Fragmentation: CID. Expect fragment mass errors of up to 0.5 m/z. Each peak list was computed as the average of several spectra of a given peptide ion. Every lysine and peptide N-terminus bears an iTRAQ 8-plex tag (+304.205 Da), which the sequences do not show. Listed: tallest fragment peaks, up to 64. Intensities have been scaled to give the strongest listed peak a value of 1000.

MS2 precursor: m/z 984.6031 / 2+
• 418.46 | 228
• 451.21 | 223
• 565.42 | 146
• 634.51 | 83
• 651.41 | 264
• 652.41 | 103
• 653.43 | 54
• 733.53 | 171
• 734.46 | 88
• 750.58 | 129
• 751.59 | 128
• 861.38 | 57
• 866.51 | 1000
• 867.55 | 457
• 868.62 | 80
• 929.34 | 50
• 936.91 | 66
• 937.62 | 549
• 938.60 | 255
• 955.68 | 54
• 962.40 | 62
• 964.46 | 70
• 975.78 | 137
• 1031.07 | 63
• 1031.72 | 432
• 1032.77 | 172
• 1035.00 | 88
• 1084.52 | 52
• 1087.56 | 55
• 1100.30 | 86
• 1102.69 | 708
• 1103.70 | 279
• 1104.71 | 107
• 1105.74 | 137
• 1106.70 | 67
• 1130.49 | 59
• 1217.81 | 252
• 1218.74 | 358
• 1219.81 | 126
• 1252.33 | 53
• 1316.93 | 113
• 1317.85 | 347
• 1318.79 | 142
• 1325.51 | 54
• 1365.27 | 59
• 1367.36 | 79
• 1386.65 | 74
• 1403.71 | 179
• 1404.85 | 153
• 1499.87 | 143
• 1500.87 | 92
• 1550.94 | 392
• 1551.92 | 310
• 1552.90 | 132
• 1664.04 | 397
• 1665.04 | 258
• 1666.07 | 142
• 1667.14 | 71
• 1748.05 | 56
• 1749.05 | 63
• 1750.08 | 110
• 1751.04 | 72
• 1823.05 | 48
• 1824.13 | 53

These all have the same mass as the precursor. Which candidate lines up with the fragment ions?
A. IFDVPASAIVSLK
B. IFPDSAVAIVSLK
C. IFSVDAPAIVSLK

C = IFSVDAPAIVSLK.

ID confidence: 0.99
Explained peaks: y1 451.21, y3 651.41, y4 750.58, y7 1031.72, y8 1102.69, y9 1217.81, y10 1316.93, y12 1550.94, b1 418.46, b2 565.42, b3 652.41, b5 866.51, b6 937.62, b8 1105.74, b9 1218.74, b10 1317.85, b11 1404.85, b8-H2O 1087.56, b12-H2O 1499.87, b3-H2O or y3-NH3 634.51, b4-H2O or y4-NH3 733.53, precursor-H2O(2+) 975.78, b3 M+1 653.43, b5 M+1 867.55, b6 M+1 938.60, y7 M+1 1032.77, y8 M+1 1103.70, b8 M+1 1106.70, b9 M+1 1219.81, b10 M+1 1318.79, b12-H2O M+1 1500.87, y12 M+1 1551.92